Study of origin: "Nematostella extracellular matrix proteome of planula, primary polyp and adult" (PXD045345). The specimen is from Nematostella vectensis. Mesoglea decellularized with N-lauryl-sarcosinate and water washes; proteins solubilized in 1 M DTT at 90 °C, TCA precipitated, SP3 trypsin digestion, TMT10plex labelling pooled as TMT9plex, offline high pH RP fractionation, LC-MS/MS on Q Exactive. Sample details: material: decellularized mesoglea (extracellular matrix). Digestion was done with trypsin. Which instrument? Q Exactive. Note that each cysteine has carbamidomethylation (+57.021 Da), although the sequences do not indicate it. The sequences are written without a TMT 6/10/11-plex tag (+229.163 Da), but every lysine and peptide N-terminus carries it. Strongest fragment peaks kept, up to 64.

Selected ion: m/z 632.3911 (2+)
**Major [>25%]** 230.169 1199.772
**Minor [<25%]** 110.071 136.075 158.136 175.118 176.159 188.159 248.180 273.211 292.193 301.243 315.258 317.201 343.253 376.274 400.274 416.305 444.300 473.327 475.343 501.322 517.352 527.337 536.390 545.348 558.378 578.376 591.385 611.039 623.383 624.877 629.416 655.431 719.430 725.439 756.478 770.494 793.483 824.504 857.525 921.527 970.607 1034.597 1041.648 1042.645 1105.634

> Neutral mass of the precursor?
Taking the proton mass 1.00728 off the m/z and then multiplying by 2 gives 1262.768 Da.

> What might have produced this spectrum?
LTTPM(ox)VK, probability 99%

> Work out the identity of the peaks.
cleaved tag at 230.169, a(1) at 315.258, b(1) at 343.253, y(1) at 376.274, a(2) at 416.305, b(2) at 444.300, y(2) at 475.343, a(3) at 517.352, b(3)-H2O at 527.337, b(3) at 545.348, y(3)-CH4SO at 558.378, precursor-H2O++ at 623.383, y(4)-CH4SO at 655.431, y(4) at 719.430, b(5)-CH4SO at 725.439, y(5)-CH4SO at 756.478, b(6)-CH4SO at 824.504, y(6)-CH4SO at 857.525, y(6) at 921.527